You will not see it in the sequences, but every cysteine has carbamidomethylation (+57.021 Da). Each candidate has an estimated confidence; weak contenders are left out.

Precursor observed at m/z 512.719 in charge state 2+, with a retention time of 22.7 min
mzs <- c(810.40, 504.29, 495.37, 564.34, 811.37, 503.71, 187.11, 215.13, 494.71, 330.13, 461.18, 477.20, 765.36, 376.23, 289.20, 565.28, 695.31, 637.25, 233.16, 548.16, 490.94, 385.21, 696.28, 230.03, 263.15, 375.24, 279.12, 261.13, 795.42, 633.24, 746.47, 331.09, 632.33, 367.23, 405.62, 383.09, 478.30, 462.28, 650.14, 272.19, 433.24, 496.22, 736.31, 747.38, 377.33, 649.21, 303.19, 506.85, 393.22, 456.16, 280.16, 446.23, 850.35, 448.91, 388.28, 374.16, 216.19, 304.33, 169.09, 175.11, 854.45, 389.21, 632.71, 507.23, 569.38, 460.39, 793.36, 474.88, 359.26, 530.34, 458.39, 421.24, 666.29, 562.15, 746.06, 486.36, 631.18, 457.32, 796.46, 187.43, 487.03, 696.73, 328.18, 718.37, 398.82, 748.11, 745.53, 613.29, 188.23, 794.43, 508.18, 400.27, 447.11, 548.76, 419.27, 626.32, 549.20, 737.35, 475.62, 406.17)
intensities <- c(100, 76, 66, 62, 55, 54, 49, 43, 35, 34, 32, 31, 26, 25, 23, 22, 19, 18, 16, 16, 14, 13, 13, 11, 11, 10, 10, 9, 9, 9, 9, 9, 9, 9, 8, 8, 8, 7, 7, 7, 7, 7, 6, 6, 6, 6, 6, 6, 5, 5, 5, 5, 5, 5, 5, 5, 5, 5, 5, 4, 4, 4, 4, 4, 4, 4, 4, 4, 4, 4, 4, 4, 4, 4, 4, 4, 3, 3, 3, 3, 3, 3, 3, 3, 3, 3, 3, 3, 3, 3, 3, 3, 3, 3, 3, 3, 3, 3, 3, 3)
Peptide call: DVDMSTSGGR
Probability correct: 99%
Other possibilities: none in contention
Chemical formula: C38H65N13O18S
Calculated monoisotopic mass: 1023.4291 Da
Intensity explained: 54%
Bonds covered: 7 of 9
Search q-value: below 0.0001
Protein match: xanthine dehydrogenase (AB1Y20_010508, A0AB34ISG0)
Annotated peaks:
175.11: y1
187.11: a2
215.13: b2
272.19: y3-NH3
289.20: y3
330.13: b3
376.23: y4
377.33: y4 M+1
405.62: y8++
433.24: a4
461.18: b4
462.28: b4 M+1
477.20: y5
478.30: y5 M+1
503.71: precursor-H2O++
548.16: b5
564.34: y6
565.28: y6 M+1
649.21: b6
695.31: y7
718.37: b7-H2O
736.31: b7
737.35: b7 M+1
765.36: a8
810.40: y8
811.37: y8 M+1
850.35: b9

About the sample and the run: Organism of origin: Prymnesium parvum. Proteins were cut into peptides with trypsin. Recorded with CID fragmentation (instrument: Orbitrap Fusion). Fragment tolerance: 0.5 m/z.